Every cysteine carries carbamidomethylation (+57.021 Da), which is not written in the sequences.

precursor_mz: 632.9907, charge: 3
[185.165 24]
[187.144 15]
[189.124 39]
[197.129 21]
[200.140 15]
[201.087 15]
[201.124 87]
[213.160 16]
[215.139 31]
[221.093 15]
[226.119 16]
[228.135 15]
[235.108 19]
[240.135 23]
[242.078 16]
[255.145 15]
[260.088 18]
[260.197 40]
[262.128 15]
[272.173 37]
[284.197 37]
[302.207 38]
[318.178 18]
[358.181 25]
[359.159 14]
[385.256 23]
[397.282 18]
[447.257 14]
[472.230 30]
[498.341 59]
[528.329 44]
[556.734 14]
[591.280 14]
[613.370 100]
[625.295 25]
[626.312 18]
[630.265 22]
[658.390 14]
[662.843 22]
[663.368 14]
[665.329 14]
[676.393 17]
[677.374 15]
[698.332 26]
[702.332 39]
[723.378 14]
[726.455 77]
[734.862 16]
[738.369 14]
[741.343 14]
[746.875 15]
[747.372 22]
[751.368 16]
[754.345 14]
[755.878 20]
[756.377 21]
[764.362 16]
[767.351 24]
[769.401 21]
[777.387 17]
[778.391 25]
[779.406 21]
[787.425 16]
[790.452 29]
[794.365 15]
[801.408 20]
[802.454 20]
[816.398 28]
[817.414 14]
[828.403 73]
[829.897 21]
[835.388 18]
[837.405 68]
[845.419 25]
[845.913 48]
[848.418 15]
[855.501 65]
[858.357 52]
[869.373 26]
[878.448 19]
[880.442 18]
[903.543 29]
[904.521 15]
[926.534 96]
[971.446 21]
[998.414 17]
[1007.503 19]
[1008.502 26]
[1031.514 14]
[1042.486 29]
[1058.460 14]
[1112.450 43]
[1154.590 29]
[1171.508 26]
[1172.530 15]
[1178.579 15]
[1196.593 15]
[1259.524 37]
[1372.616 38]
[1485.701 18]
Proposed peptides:
  VIHNSM[Oxidation]CIAEIDLIPR (90%)
Error: -5.0 ppm
Species: Homo sapiens
Precursor neutral mass: 1895.950 Da
Order not shown by the fragments: V1-I2, H3-M6, P15-R16
Explained peaks:
* 185.165 = a2
* 213.160 = b2
* 255.145 = y2-NH3
* 272.173 = y2
* 385.256 = y3
* 498.341 = y4
* 613.370 = y5
* 665.329 = y11-NH3++
* 698.332 = b6
* 726.455 = y6
* 794.365 = b7-CH4SO
* 855.501 = y7
* 858.357 = b7
* 926.534 = y8
* 971.446 = b8
* 1042.486 = b9

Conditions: The sample was obtained from Homo sapiens. The digesting enzyme was trypsin. Fragment spectra were generated by HCD and measured on Q Exactive.